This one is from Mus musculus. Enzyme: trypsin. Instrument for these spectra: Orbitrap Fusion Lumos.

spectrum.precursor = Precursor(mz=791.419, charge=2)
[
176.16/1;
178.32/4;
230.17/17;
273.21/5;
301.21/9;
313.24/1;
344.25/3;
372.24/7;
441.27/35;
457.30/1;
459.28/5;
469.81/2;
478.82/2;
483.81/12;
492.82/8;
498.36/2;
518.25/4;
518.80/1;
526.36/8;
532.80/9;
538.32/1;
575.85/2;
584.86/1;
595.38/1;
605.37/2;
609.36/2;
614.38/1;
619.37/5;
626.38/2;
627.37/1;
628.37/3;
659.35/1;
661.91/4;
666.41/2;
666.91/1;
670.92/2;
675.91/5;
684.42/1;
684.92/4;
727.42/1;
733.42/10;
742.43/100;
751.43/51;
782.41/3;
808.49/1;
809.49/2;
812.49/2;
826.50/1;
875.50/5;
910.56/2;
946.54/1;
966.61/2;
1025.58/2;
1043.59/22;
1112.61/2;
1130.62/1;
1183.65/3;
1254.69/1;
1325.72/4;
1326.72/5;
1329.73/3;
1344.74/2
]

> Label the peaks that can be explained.
y5+ (518.25); y6+ +K(tmt) (875.50); y7+ +A (946.54); y8+ +P (1043.59); b1+ +(tmt)-A (301.21); b2+ +A (372.24); b6++ (532.80); y8-H2O+ (1025.58); y9-H3PO4+ (1112.61); y10-H3PO4+ (1183.65); b3-H3PO4+ (441.27); b4-H3PO4+ (538.32); b5-H3PO4+ (609.36); b6-H3PO4+ (966.61); b6-H3PO4++ (483.81); b8-H3PO4++ (575.85); b9-H3PO4++ (619.37); b9-H2O++ (659.35); b10-H3PO4++ (675.91); a1+ (273.21); a2+ (344.25); prec-H3PO4++ (742.43); prec-H2O++ (782.41); int(PAK(tmt)) (526.36); whole tag (230.17)

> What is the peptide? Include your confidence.
(tmt)-AAS(ph)PAK(tmt)PSSLD 0.99

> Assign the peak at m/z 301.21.
The ion observed at m/z 301.21 is b1+. It represents the first residue (A), charge 1+.